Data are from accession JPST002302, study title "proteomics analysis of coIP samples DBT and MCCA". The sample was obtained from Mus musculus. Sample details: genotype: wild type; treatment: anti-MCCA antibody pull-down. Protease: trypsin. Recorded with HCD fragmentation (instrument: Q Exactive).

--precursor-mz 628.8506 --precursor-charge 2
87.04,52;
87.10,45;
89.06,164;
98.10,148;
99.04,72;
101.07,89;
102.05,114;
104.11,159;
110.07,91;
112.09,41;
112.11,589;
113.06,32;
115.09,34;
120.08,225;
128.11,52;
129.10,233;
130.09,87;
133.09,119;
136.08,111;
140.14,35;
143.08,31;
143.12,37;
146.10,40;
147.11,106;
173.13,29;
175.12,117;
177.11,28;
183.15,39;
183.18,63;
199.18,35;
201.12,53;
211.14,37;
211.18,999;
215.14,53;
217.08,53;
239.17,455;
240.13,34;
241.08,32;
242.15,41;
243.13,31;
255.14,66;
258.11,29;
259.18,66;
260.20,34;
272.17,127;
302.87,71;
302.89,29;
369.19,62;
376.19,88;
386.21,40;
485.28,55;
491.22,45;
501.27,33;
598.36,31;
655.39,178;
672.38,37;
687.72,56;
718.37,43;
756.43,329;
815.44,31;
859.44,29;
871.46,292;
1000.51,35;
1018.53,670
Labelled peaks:
175.12,y1
272.17,y2
386.21,y3
485.28,y4
598.36,y5
655.39,y6
756.43,y7
871.46,y8
1018.53,y9
239.17,b2
501.27,b4
255.14,y2-NH3
369.19,y3-NH3
1000.51,y9-H2O
98.10,a1
211.18,a2
217.08,internal DT
112.09,imm. R-NH3
120.08,imm. F
Top hit: (+26.02)-VLFDTGLVNPR
Conf.: favoured
Other candidates: none in contention